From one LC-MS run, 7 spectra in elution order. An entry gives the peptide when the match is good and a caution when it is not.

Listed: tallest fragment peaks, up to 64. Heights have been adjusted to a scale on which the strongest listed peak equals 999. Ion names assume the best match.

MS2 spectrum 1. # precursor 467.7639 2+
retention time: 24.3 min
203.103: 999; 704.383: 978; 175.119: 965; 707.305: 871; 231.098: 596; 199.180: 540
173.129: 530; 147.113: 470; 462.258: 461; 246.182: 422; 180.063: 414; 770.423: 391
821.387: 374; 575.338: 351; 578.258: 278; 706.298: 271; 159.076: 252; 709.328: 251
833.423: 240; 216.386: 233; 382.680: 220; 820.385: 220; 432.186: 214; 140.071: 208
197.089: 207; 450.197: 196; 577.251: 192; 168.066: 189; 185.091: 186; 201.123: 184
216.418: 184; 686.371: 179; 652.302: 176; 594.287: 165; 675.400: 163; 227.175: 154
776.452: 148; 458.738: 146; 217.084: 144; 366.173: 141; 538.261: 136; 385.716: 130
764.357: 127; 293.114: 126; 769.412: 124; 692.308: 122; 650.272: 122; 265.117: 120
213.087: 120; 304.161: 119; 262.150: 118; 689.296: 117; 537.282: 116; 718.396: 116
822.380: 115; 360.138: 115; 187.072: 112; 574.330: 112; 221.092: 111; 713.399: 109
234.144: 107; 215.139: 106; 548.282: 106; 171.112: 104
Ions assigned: [(147.113, "y1+"), (159.076, "b2+"), (675.400, "y7+"), (776.452, "y8+")]
Candidate: SATGAVISTK
Confidence in the match: 0.65
Other candidates: GTTTRRSR 0.05
More than one peptide fits the precursor and some of the fragments.
Observed mass: 933.513 Da
Further peaks fit a co-eluting peptide: TEEISEVK, charge 2, m/z 467.74; its peaks: b2+ 231.098, y2+ 246.182, b3+ 360.138, y4+ 462.258, y5+ 575.338, b6+ 689.296, y6+ 704.383, y7+ 833.423

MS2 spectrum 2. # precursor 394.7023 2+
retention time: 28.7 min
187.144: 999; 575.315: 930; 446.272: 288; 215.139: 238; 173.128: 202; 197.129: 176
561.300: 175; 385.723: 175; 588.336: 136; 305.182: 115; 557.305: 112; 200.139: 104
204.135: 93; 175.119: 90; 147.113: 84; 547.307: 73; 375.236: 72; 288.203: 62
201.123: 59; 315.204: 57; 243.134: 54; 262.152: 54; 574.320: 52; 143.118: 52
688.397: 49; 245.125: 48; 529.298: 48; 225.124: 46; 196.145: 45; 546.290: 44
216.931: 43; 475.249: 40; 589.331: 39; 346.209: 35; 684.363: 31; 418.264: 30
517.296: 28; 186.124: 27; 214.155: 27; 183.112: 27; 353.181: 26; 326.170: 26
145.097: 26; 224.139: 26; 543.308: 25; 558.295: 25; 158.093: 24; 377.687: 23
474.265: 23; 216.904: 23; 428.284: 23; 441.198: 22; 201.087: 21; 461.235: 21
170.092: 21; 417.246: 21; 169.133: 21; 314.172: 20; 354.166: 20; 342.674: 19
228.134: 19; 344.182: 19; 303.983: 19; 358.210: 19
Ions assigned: [(147.113, "y1+"), (200.139, "y2-H2O+"), (201.123, "y2-NH3+"), (315.204, "y3+"), (428.284, "y4+"), (543.308, "y5+")]
Candidate: NMDIPAK
Confidence in the match: 0.90
Mods: none | Molecular formula: C33H57N9O11S | Mass error: +0.3 ppm | Organism: Bos taurus | Observed mass: 787.390 Da | Order not fixed by the main ion series: N1-M2, P5-A6

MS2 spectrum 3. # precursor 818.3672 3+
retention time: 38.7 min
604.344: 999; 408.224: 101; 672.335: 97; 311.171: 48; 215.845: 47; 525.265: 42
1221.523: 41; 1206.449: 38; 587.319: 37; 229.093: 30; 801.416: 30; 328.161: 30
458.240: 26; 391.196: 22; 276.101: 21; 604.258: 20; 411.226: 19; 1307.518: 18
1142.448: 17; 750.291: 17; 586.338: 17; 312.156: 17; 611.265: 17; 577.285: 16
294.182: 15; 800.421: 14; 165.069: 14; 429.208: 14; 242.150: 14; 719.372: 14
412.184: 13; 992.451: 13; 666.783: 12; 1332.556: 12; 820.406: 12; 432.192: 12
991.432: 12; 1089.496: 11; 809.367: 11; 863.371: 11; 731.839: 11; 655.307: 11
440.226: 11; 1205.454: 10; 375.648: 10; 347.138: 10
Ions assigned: [(276.101, "b2+"), (347.138, "b3+"), (440.226, "y4+"), (577.285, "y5+"), (611.265, "y13++"), (666.783, "y14-NH3++"), (731.839, "y15++"), (750.291, "b6+"), (820.406, "y8+"), (863.371, "b7+"), (991.432, "b8+"), (992.451, "y10+"), (1089.496, "y21++"), (1221.523, "y13+"), (1332.556, "y14-NH3+")]
Candidate: M(ox)QAQM(ox)QLQLQGGDGDSGVHGQHV
Confidence in the match: 0.90
Mods: oxidation on M1 and oxidation on M5 | Molecular formula: C98H157N33O37S2 | Mass error: -2.5 ppm | Organism: Bos taurus | Observed mass: 2452.080 Da | Order not fixed by the main ion series: M1-Q2, Q4-Q6, L9-Q10, G11-D13, G14-D15, S16-V18, G20-V23

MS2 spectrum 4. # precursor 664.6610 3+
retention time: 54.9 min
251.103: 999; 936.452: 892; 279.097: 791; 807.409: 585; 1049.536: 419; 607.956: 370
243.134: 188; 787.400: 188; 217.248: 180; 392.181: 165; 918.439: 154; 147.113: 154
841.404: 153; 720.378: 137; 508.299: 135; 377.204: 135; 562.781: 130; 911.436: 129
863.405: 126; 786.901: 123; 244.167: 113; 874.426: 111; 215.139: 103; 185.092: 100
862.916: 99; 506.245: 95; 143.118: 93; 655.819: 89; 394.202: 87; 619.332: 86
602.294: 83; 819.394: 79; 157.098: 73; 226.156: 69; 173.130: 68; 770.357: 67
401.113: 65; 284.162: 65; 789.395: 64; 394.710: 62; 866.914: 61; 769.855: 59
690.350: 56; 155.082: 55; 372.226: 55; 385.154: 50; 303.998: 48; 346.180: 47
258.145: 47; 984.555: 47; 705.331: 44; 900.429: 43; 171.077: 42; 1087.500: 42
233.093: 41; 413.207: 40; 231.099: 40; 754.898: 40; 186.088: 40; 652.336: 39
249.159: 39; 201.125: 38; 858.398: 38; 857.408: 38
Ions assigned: [(143.118, "a2+"), (147.113, "y1+"), (226.156, "y2-H2O+"), (244.167, "y2+"), (607.956, "y16+++"), (705.331, "y12++"), (769.855, "y13++"), (770.357, "y13++ 13C"), (819.394, "y14++"), (862.916, "y15++"), (911.436, "y16++")]
Candidate: GIPSVEDAENWHGKPMPK
Confidence in the match: 0.90
Mods: none | Molecular formula: C88H134N24O27S | Mass error: +2.0 ppm | Organism: Bos taurus | Observed mass: 1990.961 Da | Order not fixed by the main ion series: G1-I2, D7-M16

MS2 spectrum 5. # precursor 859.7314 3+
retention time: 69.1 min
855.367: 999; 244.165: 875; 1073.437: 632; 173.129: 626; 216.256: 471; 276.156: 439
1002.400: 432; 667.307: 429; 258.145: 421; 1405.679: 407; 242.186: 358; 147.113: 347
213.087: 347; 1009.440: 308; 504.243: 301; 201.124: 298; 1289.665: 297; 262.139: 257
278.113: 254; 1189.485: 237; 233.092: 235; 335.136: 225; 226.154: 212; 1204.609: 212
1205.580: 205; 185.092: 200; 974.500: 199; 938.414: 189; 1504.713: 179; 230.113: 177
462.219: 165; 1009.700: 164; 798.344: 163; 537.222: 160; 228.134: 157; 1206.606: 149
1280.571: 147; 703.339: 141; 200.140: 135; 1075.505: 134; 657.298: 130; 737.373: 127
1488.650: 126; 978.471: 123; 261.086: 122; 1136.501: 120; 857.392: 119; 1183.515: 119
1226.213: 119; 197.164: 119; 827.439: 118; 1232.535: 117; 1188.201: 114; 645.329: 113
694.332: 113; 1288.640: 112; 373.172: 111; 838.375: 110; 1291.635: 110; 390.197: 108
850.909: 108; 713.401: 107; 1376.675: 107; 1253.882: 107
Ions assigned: [(147.113, "y1+"), (173.129, "a2+"), (201.124, "b2+"), (228.134, "int GVA"), (262.139, "y2+"), (278.113, "int YN"), (373.172, "y3-NH3+"), (390.197, "y3+"), (504.243, "y4+"), (537.222, "y9++"), (667.307, "y5+"), (694.332, "b13-H2O++"), (703.339, "b13++"), (713.401, "b6+"), (798.344, "y6+"), (827.439, "b7+"), (855.367, "y7+"), (974.500, "b8+"), (1002.400, "y8+"), (1009.440, "y9-CH4SO+"), (1073.437, "y9+"), (1204.609, "b10+"), (1291.635, "b11+"), (1405.679, "b13+")]
Candidate: TVYLVHNFTESGGVAM(ox)GMYNQDK
Confidence in the match: 0.99
Mods: oxidation on M16 | Molecular formula: C112H169N29O37S2 | Mass error: +1.9 ppm | Organism: Bos taurus | Observed mass: 2576.172 Da | Order not fixed by the main ion series: T1-V2, Y3-H6, T9-E10

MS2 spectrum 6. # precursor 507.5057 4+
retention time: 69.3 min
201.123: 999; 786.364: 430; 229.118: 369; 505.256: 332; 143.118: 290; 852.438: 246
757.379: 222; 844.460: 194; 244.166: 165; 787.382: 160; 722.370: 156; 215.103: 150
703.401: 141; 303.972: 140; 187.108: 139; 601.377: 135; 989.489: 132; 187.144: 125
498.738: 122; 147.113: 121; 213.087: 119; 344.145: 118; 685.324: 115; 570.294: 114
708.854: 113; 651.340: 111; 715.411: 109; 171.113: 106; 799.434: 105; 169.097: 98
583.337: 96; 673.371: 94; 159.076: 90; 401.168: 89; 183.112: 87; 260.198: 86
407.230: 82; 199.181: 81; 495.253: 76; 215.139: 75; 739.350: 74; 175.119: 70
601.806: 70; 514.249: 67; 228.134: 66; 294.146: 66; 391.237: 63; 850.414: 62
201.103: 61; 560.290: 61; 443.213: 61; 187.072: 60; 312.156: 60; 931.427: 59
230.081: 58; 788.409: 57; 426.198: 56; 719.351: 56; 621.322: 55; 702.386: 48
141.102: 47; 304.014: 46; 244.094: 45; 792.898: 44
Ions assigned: [(147.113, "y1+"), (187.108, "a2+"), (215.103, "b2+"), (260.198, "y2+"), (312.156, "int PDV"), (344.145, "int DID"), (426.198, "int PDVN"), (443.213, "b4+"), (495.253, "y8++"), (505.256, "y13+++"), (514.249, "b5+"), (583.337, "y4+"), (601.806, "y10++"), (651.340, "y11++"), (708.854, "y12++"), (757.379, "y13++"), (792.898, "y14++"), (850.414, "y15++"), (852.438, "y7+"), (989.489, "y8+")]
Candidate: VDIDAPDVNVHGPDWHLK
Confidence in the match: 0.99
Mods: none | Molecular formula: C91H135N25O28 | Mass error: +1.4 ppm | Organism: Bos taurus | Observed mass: 2025.994 Da | Order not fixed by the main ion series: V1-D2, N9-V10, G12-D14, W15-H16

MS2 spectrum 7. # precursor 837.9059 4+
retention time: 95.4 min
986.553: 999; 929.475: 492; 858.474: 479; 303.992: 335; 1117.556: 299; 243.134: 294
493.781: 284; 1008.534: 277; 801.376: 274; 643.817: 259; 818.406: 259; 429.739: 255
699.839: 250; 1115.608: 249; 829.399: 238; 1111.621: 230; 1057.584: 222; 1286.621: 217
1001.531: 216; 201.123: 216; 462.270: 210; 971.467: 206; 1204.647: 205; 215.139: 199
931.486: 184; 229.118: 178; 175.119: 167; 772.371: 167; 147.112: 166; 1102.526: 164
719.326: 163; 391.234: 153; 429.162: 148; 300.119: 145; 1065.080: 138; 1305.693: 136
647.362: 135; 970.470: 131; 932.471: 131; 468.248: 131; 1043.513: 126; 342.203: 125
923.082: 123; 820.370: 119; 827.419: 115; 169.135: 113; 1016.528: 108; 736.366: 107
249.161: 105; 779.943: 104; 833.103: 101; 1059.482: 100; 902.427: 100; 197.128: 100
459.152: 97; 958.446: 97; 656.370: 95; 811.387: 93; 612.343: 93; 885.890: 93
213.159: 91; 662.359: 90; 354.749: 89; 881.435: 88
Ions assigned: [(147.112, "y1+"), (215.139, "a2+"), (243.134, "b2+"), (300.119, "int DPS"), (342.203, "b3+"), (391.234, "y3+"), (429.162, "int PSDE"), (429.739, "y8++"), (462.270, "y4+"), (468.248, "int PVAEA"), (643.817, "y12++"), (662.359, "y6+"), (858.474, "y8+"), (970.470, "y9-NH3+"), (1102.526, "y10+"), (1286.621, "y12+")]
Candidate: IEVEQALAHPYLEQYYDPSDEPVAEAPFK
Confidence in the match: 0.90
Mods: none | Molecular formula: C154H222N34O50 | Mass error: +2.1 ppm | Organism: Bos taurus | Observed mass: 3347.594 Da | Order not fixed by the main ion series: I1-E2, E4-D17, P18-S19, D20-E21, P22-V23, A24-E25, P27-F28

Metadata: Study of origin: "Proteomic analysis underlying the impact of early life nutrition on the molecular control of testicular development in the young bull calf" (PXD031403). Sampled organism(s): Bos taurus. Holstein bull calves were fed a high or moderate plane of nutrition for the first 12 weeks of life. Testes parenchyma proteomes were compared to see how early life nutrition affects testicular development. Sample conditions: material: testes parenchyma. Digested with trypsin. Tandem mass spectra were obtained on Q Exactive by means of HCD fragmentation.